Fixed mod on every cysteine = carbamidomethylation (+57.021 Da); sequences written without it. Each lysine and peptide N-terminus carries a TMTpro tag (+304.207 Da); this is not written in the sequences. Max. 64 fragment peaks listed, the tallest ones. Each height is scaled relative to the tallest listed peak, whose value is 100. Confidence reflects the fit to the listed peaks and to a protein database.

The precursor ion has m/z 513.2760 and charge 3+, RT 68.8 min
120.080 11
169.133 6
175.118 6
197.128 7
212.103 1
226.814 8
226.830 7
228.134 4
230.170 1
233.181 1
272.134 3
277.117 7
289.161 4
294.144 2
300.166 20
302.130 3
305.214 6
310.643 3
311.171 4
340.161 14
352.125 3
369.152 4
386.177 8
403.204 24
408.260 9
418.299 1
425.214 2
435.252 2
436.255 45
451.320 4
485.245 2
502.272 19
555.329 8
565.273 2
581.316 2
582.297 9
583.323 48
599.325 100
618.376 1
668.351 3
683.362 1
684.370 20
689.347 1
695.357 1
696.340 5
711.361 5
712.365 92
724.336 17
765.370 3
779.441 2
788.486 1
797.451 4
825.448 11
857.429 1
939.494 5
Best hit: MFEINPVNNR
Posterior probability: 0.99
PTMs: only the fixed ones | Calculated monoisotopic mass: 1536.8043 Da | Precursor error: +1.2 ppm | Intensity explained: 84% | Bond coverage: 9 of 9 | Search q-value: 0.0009 | Precursor neutral mass: 1536.806 Da | Residues whose order the peaks leave open: none
Peak annotations:
599.325	y5
712.365	b3
583.323	b2
436.255	b1
403.204	y3
684.370	a3
300.166	y5(2+)
502.272	y4
120.080	immonium F
825.448	b4
582.297	y5-17
408.260	a1
555.329	a2
386.177	y3-17
277.117	FE internal
197.128	PV internal
169.133	PV-28 internal
175.118	y1
305.214	intact tag
939.494	b5
696.340	y6-17
797.451	a4
311.171	NPV internal
228.134	IN internal
289.161	y2
272.134	y2-17
425.214	NPVN internal
485.245	y4-17
212.103	NP internal

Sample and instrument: Protease for the digest: trypsin. MS used: Orbitrap Fusion Lumos.